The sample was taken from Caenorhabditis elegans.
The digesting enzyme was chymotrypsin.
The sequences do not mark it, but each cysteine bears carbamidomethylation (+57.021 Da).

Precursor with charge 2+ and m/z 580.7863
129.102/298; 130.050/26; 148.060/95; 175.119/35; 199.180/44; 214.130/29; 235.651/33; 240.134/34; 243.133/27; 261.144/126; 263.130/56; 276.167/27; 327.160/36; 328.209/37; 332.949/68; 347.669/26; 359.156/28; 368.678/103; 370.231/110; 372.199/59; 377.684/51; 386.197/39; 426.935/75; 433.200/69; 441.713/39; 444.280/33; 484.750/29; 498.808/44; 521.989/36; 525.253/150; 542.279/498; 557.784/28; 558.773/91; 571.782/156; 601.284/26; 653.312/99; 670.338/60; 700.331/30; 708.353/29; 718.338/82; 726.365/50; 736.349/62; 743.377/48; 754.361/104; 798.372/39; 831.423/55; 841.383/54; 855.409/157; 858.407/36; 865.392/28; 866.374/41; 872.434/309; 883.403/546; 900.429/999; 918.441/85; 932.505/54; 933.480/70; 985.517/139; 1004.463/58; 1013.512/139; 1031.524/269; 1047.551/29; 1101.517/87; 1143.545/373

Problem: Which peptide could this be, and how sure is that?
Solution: RGRGDQTEIE
Certainty: confident

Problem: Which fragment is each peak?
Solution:
mz,ion
900.429,b8
883.403,b8-NH3
542.279,b5
872.434,a8
571.782,p-H2O²⁺
525.253,b5-NH3
985.517,a9
1013.512,b9
261.144,y2
370.231,b3
754.361,b7-NH3
653.312,b6-NH3
148.060,y1
670.338,b6
1004.463,y9
263.130,b5-NH3²⁺
377.684,b7-NH3²⁺
386.197,b7²⁺
441.713,b8-H2O²⁺
327.160,b6-NH3²⁺
214.130,b2
359.156,QTE internal
243.133,y2-H2O
130.050,y1-H2O
601.284,y5-H2O

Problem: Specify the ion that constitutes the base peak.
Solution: m/z 900.429 corresponds to b8, i.e. the first 8 residues (RGRGDQTE), charge 1+.

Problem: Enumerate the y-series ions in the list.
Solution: y1, y2 and y9.

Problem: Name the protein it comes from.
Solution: Chaperonin homolog Hsp-60, mitochondrial (hsp-60, P50140), residues 350 to 359; it is shared, with other genes numbering 1.

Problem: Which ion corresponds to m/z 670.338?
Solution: That's b6 at m/z 670.338, in other words the first 6 residues (RGRGDQ), charge 1+.